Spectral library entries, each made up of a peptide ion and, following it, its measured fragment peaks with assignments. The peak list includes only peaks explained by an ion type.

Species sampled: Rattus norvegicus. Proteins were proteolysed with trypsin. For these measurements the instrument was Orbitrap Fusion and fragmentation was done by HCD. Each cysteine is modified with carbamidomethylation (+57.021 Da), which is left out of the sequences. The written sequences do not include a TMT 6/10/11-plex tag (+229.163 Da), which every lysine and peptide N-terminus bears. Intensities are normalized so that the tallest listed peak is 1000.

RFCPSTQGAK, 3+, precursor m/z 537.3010
productMz=133.043 | abundance=97 | assignment=immonium C(cam)
productMz=193.639 | abundance=147 | assignment=b1++
productMz=230.170 | abundance=963 | assignment=whole tag
productMz=347.189 | abundance=170 | assignment=b3++
productMz=376.276 | abundance=931 | assignment=y1
productMz=386.272 | abundance=103 | assignment=b1
productMz=430.226 | abundance=96 | assignment=b5-H2O++
productMz=439.232 | abundance=305 | assignment=b5++
productMz=447.313 | abundance=306 | assignment=y2
productMz=480.750 | abundance=138 | assignment=b6-H2O++
productMz=489.756 | abundance=140 | assignment=b6++
productMz=504.335 | abundance=1000 | assignment=y3
productMz=516.314 | abundance=306 | assignment=b2-NH3
productMz=531.627 | abundance=237 | assignment=precursor-NH3+++
productMz=533.340 | abundance=232 | assignment=b2
productMz=544.780 | abundance=96 | assignment=b7-H2O++
productMz=553.785 | abundance=171 | assignment=b7++
productMz=582.295 | abundance=185 | assignment=b8++
productMz=615.367 | abundance=337 | assignment=y4-NH3
productMz=632.393 | abundance=276 | assignment=y4
productMz=676.344 | abundance=620 | assignment=b3-NH3
productMz=733.441 | abundance=181 | assignment=y5
productMz=860.429 | abundance=131 | assignment=b5-NH3
productMz=917.526 | abundance=111 | assignment=y7
productMz=1206.622 | abundance=93 | assignment=y9-H2O
Est. probability: 0.99